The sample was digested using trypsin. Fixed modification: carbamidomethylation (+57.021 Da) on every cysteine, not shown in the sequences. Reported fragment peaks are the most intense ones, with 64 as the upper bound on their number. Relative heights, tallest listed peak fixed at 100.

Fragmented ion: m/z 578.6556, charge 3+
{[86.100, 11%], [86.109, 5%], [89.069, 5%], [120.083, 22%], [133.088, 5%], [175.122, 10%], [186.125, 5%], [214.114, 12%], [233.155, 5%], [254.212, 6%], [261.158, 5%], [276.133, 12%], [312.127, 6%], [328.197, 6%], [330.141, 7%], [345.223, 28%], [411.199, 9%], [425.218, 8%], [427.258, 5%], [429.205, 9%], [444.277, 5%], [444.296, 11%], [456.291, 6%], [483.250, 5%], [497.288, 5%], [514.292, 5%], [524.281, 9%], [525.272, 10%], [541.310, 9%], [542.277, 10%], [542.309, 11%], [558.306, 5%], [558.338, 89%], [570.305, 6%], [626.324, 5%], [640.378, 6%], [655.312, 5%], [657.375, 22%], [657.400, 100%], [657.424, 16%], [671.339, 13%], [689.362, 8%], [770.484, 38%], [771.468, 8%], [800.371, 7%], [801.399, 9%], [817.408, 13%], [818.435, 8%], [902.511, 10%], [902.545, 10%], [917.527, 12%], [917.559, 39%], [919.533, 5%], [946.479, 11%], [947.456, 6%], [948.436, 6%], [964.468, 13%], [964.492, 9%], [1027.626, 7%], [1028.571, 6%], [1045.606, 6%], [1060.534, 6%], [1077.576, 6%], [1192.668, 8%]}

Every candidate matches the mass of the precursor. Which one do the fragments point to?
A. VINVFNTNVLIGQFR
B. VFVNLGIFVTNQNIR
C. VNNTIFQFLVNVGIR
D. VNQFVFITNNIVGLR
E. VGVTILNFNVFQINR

C

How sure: 0.99
Fragment ions:
| m/z | ion |
|---|---|
| 175.122 | y(1) |
| 345.223 | y(3) |
| 444.296 | y(4) |
| 558.338 | y(5) |
| 657.400 | y(6) |
| 770.484 | y(7) |
| 917.559 | y(8) |
| 1045.606 | y(9) |
| 1192.668 | y(10) |
| 429.205 | b(4) |
| 689.362 | b(6) |
| 817.408 | b(7) |
| 964.492 | b(8) |
| 1077.576 | b(9) |
| 328.197 | y(3)-NH3 |
| 427.258 | y(4)-NH3 |
| 541.310 | y(5)-NH3 |
| 640.378 | y(6)-NH3 |
| 1028.571 | y(9)-NH3 |
| 411.199 | b(4)-H2O |
| 524.281 | b(5)-H2O |
| 525.272 | b(5)-NH3 |
| 671.339 | b(6)-H2O |
| 946.479 | b(8)-H2O |
| 947.456 | b(8)-NH3 |
| 1060.534 | b(9)-NH3 |
| 186.125 | a(2) |
| 261.158 | int. IF |
| 276.133 | int. FQ |
| 312.127 | int. NNT-H2O |
| 330.141 | int. NNT |
| 120.083 | F immonium |